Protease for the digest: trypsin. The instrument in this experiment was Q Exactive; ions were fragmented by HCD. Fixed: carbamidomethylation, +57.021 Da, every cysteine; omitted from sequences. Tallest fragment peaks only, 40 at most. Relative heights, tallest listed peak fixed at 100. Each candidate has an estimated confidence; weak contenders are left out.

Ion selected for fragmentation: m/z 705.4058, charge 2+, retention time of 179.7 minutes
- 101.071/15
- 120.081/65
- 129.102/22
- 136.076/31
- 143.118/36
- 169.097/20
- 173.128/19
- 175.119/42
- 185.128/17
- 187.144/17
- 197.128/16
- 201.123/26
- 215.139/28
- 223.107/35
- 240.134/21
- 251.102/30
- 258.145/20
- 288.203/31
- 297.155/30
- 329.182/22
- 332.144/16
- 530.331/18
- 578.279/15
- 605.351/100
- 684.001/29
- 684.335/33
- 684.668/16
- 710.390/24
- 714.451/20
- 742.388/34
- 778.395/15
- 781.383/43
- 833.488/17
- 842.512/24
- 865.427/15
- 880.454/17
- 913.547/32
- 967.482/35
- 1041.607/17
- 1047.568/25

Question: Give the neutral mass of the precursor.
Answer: 1408.797 Da, i.e. (m/z − 1.00728) × 2.

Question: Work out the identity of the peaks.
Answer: 175.119: y1 +R; 288.203: y2 +L; 530.331: y4 +LE; 714.451: y6 +AI; 842.512: y7 +Q; 913.547: y8 +A; 1041.607: y9 +Q; 605.351: y11++ +PA; 201.123: b2 +LS; 173.128: a2; 297.155: internal PAQ; 101.071: imm. Q

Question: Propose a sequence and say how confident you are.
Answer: LSPAQAQAILELR
Chance of being right: 99%

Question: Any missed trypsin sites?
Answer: There are none.